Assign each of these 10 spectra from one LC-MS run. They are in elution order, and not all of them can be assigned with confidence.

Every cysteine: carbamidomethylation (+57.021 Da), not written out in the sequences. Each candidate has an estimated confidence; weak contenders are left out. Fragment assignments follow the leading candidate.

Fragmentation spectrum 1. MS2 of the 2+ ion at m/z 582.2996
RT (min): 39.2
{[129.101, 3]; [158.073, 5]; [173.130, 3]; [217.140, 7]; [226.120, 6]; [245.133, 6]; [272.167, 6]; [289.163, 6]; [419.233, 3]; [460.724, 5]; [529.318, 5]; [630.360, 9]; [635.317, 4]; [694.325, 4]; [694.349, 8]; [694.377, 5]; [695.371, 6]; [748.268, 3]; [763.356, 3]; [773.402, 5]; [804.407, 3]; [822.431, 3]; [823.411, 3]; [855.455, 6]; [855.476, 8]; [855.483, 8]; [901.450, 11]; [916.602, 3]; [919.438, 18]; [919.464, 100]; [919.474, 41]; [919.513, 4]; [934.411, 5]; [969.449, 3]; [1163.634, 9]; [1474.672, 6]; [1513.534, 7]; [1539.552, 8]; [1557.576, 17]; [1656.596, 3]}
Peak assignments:
y6 694.349
y8 +PQ 919.464
b2 +MI 245.133
y6-CH4SO 630.360
y7-H2O 804.407
y8-H2O 901.450
a2 217.140
Best hit: MIPQTAM[Oxidation]VTR, toss-up

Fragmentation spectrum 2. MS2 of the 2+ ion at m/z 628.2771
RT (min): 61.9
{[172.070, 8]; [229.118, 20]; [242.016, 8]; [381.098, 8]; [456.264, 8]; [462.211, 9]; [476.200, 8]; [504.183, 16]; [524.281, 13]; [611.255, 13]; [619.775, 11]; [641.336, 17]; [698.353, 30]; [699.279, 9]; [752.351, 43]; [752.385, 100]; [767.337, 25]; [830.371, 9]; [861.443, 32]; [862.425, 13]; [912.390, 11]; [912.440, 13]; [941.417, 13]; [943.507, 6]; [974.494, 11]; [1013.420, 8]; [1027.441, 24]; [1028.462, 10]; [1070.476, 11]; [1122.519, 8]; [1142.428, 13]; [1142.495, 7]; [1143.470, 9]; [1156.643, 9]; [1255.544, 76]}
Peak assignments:
y4 524.281
y6 +PM 752.385
y7 +C 912.390
y8 +D 1027.441
b2 +LD 229.118
b4 +DC 504.183
prec-NH3++ 619.775
prec 1255.544
Best hit: LDDCPMTFTR, very likely
Explained intensity: 43% | Bonds covered: 4 of 9 | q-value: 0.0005

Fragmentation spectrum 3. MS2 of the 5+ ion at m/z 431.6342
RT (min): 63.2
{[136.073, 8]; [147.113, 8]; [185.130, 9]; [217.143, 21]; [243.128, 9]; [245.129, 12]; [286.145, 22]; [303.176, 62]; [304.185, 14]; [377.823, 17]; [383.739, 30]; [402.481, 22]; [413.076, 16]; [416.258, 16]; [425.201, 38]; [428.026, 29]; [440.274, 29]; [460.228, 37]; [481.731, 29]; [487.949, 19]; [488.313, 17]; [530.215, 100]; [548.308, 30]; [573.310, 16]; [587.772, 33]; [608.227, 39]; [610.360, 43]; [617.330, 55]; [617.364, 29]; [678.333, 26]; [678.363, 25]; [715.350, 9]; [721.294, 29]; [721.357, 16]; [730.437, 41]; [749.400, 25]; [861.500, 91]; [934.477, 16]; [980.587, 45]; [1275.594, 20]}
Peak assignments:
y2 +QR 303.176
y3 +L 416.258
y5 +PP 610.360
y6++ +R 383.739
y7++ +I 440.274
y8 +T 980.587
y9++ +D 548.308
y12+++ +RIP 487.949
b2 +RE 286.145
b4 +ED 530.215
b6++ +YR 425.201
b7++ +I 481.731
b9++ +PD 587.772
b10 +T 1275.594
prec-H2O^5 428.026
Y immonium 136.073
Best hit: REEDYRIPDTIRPPLQR, near certain
Explained intensity: 48% | Bonds covered: 12 of 16 | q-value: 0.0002

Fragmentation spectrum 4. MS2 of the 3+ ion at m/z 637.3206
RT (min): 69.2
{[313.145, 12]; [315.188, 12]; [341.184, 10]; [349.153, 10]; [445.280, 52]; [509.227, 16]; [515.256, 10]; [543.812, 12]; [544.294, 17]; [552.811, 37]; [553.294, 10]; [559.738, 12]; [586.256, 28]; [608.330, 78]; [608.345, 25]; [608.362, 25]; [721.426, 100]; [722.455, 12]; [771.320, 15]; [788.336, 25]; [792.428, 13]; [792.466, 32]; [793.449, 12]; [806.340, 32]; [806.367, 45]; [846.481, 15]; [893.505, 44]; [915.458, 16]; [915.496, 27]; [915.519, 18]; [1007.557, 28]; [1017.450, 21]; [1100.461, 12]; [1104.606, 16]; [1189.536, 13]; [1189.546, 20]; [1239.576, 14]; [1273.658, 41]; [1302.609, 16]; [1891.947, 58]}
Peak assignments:
y4 445.280
y5 +Y 608.345
y6 +L 721.426
y7 +A 792.466
y8 +T 893.505
y9 +N 1007.557
y10 +P 1104.606
y10++ 552.811
b7 806.340
b9 +PN 1017.450
b9++ 509.227
b11 +TA 1189.536
b12 +L 1302.609
y10-NH3++ 544.294
b7-H2O 788.336
b11-H2O++ 586.256
internal YGQ 349.153
Best hit: WKSEMGSPNTALYGQIK, very likely
Explained intensity: 51% | Bonds covered: 7 of 16 | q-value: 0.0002

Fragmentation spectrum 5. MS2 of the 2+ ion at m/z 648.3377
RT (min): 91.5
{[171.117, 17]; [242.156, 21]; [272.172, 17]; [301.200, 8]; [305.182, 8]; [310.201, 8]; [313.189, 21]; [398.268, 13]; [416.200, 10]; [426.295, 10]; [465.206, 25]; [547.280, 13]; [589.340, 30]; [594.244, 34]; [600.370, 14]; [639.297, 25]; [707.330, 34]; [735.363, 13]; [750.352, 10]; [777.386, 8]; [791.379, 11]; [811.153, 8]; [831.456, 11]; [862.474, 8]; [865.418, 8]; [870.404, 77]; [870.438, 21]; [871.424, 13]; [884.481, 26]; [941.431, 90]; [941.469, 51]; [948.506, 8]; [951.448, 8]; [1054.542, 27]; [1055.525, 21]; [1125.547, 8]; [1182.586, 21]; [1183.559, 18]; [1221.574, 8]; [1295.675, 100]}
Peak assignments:
y3 +SAK 305.182
y4 +C 465.206
y5 +E 594.244
y6 +L 707.330
y7 +Y 870.404
y8 +A 941.431
y9 +L 1054.542
y10 +A 1125.547
y11 +G 1182.586
b6 589.340
b8 +LE 831.456
Best hit: IGALAYLECSAK, near certain
Explained intensity: 41% | Bonds covered: 9 of 11 | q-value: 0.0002

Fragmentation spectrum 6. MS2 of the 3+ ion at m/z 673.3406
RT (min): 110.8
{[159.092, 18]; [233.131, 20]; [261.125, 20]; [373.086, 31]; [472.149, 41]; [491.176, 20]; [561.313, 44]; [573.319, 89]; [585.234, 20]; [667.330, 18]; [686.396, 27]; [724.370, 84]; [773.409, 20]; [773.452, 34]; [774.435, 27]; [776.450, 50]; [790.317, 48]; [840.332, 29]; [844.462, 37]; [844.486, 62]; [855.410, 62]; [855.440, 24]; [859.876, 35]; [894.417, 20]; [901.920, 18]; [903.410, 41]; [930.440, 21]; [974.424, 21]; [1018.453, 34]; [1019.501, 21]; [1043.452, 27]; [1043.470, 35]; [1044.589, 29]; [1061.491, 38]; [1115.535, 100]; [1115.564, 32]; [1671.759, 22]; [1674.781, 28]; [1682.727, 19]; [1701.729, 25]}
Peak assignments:
y5 573.319
y6 +L 686.396
y8 +AS 844.462
y10 +SL 1044.589
b7 790.317
b8 +I 903.410
b9 +A 974.424
b10-H2O 1043.452
prec-H2O+++ 667.330
Best hit: NRGNMCGIASLASLPMVAR, very likely
Explained intensity: 24% | Bonds covered: 6 of 18 | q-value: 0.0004

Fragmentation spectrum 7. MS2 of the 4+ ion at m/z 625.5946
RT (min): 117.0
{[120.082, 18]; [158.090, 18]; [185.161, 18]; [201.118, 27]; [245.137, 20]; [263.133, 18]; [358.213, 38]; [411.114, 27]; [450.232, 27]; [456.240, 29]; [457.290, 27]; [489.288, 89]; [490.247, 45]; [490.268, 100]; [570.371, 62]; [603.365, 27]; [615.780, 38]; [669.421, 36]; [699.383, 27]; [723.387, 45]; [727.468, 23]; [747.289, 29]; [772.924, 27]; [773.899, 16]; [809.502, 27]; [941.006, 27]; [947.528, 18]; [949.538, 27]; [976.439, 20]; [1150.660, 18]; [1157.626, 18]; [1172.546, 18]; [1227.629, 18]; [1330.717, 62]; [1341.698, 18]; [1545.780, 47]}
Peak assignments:
y4 489.288
y12 1330.717
y13++ +D 723.387
y14++ +V 772.924
b4 457.290
b5 +L 570.371
b6 +V 669.421
y1-NH3 158.090
y3-NH3 358.213
b8-H2O 809.502
b18-NH3++ 941.006
F immonium 120.082
Best hit: VPFLLVGTQVDLRDDGATINSLR, toss-up

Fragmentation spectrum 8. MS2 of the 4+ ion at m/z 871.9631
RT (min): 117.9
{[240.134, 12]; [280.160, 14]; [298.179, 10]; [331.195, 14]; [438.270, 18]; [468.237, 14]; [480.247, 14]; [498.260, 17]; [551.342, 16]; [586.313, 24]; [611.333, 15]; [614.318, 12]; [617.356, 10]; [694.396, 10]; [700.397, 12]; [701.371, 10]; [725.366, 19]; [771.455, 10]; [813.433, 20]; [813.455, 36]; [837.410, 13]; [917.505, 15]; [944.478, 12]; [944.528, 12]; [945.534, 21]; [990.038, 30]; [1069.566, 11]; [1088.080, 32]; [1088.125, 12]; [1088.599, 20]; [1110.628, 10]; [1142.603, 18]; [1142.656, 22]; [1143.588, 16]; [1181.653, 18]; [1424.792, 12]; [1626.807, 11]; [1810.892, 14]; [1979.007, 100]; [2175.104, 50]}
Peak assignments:
y3 +PSK 331.195
y6 +TGK 617.356
y11 1142.603
y16 1626.807
y18 +AL 1810.892
y20 +PA 1979.007
y22 +PV 2175.104
y22++ 1088.080
b5 586.313
b7 +NI 813.455
b10 +PSL 1110.628
b11 +A 1181.653
y23-H2O++ 1143.588
internal PAA 240.134
internal PILN 438.270
internal PTETGK 614.318
Best hit: FDPILNIPSLAEPVPAALDSGPQPTPTETGKPSK, very likely
Explained intensity: 52% | Bonds covered: 11 of 33 | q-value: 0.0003

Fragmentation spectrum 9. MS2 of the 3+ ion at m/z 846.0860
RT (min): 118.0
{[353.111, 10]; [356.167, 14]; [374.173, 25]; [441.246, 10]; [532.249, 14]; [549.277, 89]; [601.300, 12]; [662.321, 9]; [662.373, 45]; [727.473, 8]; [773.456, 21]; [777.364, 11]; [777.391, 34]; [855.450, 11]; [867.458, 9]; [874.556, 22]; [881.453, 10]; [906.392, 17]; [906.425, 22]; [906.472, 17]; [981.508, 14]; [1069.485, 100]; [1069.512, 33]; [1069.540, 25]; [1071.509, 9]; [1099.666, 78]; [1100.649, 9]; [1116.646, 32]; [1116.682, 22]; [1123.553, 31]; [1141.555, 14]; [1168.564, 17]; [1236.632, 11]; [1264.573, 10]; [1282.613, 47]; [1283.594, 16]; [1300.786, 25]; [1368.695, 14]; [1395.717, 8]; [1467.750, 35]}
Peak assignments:
y4 549.277
y5 +L 662.373
y6 +D 777.391
y7 +E 906.425
y8 +Y 1069.485
y9 +V 1168.564
y10 +N 1282.613
y11 +I 1395.717
b3 +EIM 374.173
b5 +IN 601.300
b11 1141.555
b13 +IN 1368.695
b14 +V 1467.750
y4-NH3 532.249
y10-H2O 1264.573
b3-H2O 356.167
b11-H2O 1123.553
b12-H2O 1236.632
Best hit: EIMINGPVEASINVYEDLPNYR, very likely
Explained intensity: 56% | Bonds covered: 10 of 21 | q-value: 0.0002

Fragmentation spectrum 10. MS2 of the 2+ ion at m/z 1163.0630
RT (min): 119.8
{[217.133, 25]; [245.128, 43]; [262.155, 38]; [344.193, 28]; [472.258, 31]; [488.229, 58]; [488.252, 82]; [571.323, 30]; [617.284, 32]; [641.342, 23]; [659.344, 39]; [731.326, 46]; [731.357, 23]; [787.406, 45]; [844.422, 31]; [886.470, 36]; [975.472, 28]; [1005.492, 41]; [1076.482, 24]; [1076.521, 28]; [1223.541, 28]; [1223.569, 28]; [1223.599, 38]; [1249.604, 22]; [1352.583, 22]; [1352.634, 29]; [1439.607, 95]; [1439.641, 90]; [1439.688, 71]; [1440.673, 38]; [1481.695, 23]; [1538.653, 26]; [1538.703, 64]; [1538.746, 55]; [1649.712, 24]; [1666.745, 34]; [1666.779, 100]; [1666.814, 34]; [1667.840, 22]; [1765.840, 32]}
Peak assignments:
y2 +SR 262.155
y4 +PE 488.252
y5 +E 617.284
y6 +N 731.326
y7 +L 844.422
y8 +M 975.472
y9 +T 1076.521
y10 +F 1223.569
y11 +E 1352.634
y12 +S 1439.641
y13 +V 1538.703
y14 +Q 1666.779
y15 +V 1765.840
y17++ +PF 1005.492
b6 659.344
b7 +Q 787.406
b8 +V 886.470
b11 +SEF 1249.604
b13 +TM 1481.695
y2-NH3 245.128
b6-H2O 641.342
internal PFVQ 472.258
internal PFVQV 571.323
Best hit: SDLPFVQVSEFTMLNEPESR, near certain
Explained intensity: 60% | Bonds covered: 14 of 19 | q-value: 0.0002

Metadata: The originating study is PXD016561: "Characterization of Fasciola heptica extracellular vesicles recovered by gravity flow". The sample comes from Fasciola hepatica. The study characterises the protein cargo of extracellular vesicles released in vitro by adult Fasciola hepatica and isolated by a gravity flow dialysis method, comparing it with vesicles from differential centrifugation, and tests their immunomodulatory effects on murine dendritic cells. The deposited data are a shotgun proteomics identification of the gravity-flow vesicles. Extracellular vesicles from 5 h adult worm excretory-secretory culture, concentrated by gravity flow dialysis (1000 kDa) and 0.2 µm filtered; in-solution trypsin digestion, C18 stage tip, nanoLC-ESI-MS/MS on Orbitrap Fusion, Mascot/Scaffold search. Protein cleavage by trypsin.